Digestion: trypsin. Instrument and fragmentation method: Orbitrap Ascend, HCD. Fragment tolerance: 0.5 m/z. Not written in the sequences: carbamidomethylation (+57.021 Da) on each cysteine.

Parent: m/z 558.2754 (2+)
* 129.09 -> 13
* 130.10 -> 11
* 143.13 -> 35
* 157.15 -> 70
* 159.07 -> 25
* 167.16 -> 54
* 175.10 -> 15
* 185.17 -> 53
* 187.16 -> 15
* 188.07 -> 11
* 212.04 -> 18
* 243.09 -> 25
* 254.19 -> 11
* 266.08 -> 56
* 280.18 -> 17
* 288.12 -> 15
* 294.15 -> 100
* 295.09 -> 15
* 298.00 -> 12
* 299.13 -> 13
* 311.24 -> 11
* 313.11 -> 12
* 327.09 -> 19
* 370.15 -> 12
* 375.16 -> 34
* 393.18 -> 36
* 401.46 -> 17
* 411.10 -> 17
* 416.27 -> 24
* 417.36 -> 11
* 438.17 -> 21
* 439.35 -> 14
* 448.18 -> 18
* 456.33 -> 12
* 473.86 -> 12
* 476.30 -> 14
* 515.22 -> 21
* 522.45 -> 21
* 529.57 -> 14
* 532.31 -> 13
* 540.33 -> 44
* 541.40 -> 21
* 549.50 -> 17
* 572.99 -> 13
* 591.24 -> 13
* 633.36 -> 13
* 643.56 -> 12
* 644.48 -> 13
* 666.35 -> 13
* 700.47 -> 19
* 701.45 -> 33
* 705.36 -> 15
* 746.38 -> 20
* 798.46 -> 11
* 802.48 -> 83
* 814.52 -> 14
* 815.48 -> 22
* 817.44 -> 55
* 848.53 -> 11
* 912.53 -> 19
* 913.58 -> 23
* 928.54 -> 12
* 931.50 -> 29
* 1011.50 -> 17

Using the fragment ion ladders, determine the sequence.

At charge 2+, a precursor m/z of 558.2754 gives a neutral mass of 1114.536 Da.

y ladder as read from the C-terminus, with water plus a proton (19.018) as the base:
y 212.04: +193.02 = an unassigned stretch
y 313.11: +101.07 = T
y 476.30: +163.19 = Y
y 591.24: +114.94 = D
y 705.36: +114.12 = N
y 802.48: +97.12 = P
y 931.50: +129.02 = E
Last y -> MH+ (whole peptide): 184.04 = possibly A + L/I, or P + S

Series: b; read from: N-terminus; start: a proton (1.007):
b2 185.17: +184.16 = possibly A + L/I, or P + S
b4 411.10: +225.93 = possibly E + P, or L/I + L/I

These steps get as far as (184.16 Da)EPNDYT(193.02 Da), leaving the gaps open.

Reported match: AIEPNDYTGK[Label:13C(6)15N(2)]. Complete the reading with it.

Gap 184.16 -> AI (184.121)
Gap 193.02 -> GK[Label:13C(6)15N(2)] (193.131)
The whole peptide comes to 1114.539 Da, against 1114.536 measured.

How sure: 99%
Fragment ions:
ion	m/z
y2	212.04
y3	313.11
y4	476.30
y5	591.24
y6	705.36
y7	802.48
y8	931.50
b2	185.17
b4	411.10
b2-H2O	167.16
b4-H2O	393.18
a2	157.15
precursor-H2O 2+	549.50